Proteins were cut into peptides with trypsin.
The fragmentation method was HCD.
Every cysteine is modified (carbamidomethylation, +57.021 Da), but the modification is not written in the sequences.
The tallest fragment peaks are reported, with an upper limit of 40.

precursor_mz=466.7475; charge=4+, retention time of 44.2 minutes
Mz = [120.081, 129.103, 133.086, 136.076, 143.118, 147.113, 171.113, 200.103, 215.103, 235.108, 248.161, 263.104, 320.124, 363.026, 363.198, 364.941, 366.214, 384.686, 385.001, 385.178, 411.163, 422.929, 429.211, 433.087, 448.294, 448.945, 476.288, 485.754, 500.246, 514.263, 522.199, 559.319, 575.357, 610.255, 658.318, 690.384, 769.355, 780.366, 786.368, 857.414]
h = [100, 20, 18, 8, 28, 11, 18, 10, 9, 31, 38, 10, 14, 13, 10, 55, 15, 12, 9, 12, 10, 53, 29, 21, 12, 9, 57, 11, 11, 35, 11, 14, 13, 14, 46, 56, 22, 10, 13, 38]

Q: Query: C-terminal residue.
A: Lysine, i.e. K.

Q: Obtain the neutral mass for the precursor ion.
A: M = (m/z − 1.00728) × 4 = 1862.961 Da.

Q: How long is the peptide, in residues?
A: 17 residues in total.

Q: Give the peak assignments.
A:
mz,ion
147.11,y1
248.16,y2
500.25,y4
658.32,y6
857.41,y8
429.21,y8 2+
485.75,y9 2+
514.26,y10 2+
476.29,b4
575.36,b5
690.38,b6
129.10,y1-H2O
769.36,y7-NH3
384.69,y7-H2O 2+
385.18,y7-NH3 2+
448.29,a4
143.12,GL-CO internal
171.11,GL internal
200.10,AQ internal
215.10,VD internal
235.11,YA internal
263.10,DF internal
320.12,DFG internal
411.16,GTHD internal
120.08,Imm-F
136.08,Imm-Y

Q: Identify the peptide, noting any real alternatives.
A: KYALVDFGLAQGTHDTK
Posterior probability: 99%

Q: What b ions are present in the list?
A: b4, b5 and b6.

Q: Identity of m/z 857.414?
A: Ion y8 is the peak at m/z 857.414: the last 8 residues (AQGTHDTK), charge 1+.